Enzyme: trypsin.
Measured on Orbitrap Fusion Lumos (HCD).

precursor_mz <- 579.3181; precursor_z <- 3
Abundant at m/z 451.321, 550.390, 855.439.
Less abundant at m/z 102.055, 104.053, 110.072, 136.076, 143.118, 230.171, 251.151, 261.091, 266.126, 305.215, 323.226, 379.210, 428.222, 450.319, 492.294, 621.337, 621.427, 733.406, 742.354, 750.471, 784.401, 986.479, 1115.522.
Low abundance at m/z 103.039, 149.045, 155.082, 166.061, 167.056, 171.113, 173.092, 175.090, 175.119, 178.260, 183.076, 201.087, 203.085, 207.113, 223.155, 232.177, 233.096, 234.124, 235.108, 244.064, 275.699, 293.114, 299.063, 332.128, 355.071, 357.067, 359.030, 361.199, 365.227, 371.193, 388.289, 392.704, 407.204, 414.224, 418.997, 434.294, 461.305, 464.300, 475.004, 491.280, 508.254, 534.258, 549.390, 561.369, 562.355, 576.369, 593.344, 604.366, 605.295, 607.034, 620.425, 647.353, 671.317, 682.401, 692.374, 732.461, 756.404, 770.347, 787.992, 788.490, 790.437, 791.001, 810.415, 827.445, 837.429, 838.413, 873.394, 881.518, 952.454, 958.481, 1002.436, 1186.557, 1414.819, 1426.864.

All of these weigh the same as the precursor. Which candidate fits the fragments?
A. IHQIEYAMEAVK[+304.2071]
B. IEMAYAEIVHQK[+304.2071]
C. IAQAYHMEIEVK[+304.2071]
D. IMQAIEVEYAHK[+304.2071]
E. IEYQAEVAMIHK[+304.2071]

A, namely IHQIEYAMEAVK[+304.2071]. Matching b and y ions: 17 for A, 1 for B, 4 for C, 1 for D and 3 for E.

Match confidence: 0.99
Peaks accounted for:
102.055,imm. E
104.053,imm. M
110.072,imm. H
136.076,imm. Y
143.118,int. AV-CO
171.113,int. AV
173.092,int. EA-CO
175.090,int. AM-CO
183.076,int. EA-H2O
201.087,int. EA
203.085,int. AM
207.113,int. YA-CO
223.155,a2
233.096,int. ME-CO
235.108,int. YA
251.151,b2
261.091,int. ME
266.126,int. HQ
275.699,y2++
293.114,int. EY
305.215,cleaved tag
332.128,int. AME
361.199,b3-H2O
371.193,int. QIE
379.210,b3
392.704,b6++
428.222,b7++
434.294,y1-NH3
451.321,y1
464.300,a4
492.294,b4
508.254,int. HQIE
534.258,int. QIEY
550.390,y2
593.344,a5
621.337,b5
621.427,y3
732.461,y4-H2O
750.471,y4
756.404,a6
784.401,b6
827.445,a7
837.429,b7-H2O
838.413,b7-NH3
855.439,b7
881.518,y5
958.481,a8
986.479,b8
1115.522,b9
1186.557,b10